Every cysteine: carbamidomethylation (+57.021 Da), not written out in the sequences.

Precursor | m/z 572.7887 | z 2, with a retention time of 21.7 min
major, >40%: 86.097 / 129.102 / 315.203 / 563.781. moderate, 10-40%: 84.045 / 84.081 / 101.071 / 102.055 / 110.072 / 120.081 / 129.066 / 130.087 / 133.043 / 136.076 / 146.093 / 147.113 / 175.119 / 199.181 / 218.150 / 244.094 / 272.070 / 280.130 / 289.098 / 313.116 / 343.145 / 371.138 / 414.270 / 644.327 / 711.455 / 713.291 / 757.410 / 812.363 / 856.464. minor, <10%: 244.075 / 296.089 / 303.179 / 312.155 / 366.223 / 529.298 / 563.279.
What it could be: {"QCVIDDVPAK": "99%"}
Modifications: only the fixed ones
Molecular formula: C48H81N13O17S
Calculated monoisotopic mass: 1143.5594 Da
Share of listed intensity explained: 71%
Cleavages seen: 8 of 9
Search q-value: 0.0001
Species: Nezara viridula
Order not fixed by the main ion series: Q1-C2
Identified fragments: 315.203: y3+, 86.097: imm. L/I, 563.781: precursor-H2O++, 129.102: y1-H2O+, 272.070: b2-NH3+, 147.113: y1+, 757.410: y7+, 644.327: y6+, 371.138: b3-NH3+, 84.081: imm. K-NH3, 713.291: b6-H2O+, 218.150: y2+, 414.270: y4+, 130.087: y1-NH3+, 84.045: imm. Q-NH3, 812.363: b7-H2O+, 289.098: b2+, 101.071: a1+, 133.043: imm. C(cam), 312.155: int. DVP, 529.298: y5+

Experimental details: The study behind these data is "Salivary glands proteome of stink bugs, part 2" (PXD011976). The material is from Nezara viridula. Sample conditions: material: salivary glands; sex and stage: mature female; extract: soluble protein extract, trypsin digest. Enzyme: trypsin. Measurements were performed with Q Exactive Plus as the instrument.